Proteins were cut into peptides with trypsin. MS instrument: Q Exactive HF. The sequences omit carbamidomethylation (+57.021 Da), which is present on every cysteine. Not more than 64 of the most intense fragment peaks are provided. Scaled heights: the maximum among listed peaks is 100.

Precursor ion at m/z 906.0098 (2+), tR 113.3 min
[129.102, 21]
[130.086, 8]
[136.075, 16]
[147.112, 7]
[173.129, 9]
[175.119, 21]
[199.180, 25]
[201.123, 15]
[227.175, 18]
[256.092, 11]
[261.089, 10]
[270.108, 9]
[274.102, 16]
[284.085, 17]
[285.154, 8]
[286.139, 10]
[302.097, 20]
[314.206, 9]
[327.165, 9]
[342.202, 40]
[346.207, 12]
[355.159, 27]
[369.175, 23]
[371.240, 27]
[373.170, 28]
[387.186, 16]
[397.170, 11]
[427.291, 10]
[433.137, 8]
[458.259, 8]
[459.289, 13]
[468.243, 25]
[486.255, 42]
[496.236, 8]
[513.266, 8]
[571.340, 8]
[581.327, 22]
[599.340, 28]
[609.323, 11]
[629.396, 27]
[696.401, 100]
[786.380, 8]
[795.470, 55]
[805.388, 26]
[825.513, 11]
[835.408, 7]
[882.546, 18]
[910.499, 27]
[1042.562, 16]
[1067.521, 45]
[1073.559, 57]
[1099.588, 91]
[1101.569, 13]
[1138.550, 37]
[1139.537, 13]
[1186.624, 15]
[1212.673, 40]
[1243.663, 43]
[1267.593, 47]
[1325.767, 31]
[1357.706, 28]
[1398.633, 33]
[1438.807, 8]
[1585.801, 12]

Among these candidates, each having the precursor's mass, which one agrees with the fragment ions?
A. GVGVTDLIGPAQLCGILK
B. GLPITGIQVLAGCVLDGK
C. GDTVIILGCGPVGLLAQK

The answer is C. b and y ions matched: 1 for A, 1 for B and 14 for C.

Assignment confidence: almost certain, 99%
Ion assignments:
- y11, 1099.588
- b5, 486.255
- y12, 1212.673
- y13, 1325.767
- b4, 373.170
- b6, 599.340
- b4-18, 355.159
- y6, 629.396
- b5-18, 468.243
- b6-18, 581.327
- y1-18, 129.102
- y9, 882.546
- y10, 1042.562
- b3, 274.102
- y4, 459.289
- y3, 346.207
- y8, 825.513
- b3-18, 256.092
- TVII internal, 427.291
- TVI internal, 314.206
- y1-17, 130.086
- a5, 458.259
- a6, 571.340
- y1, 147.112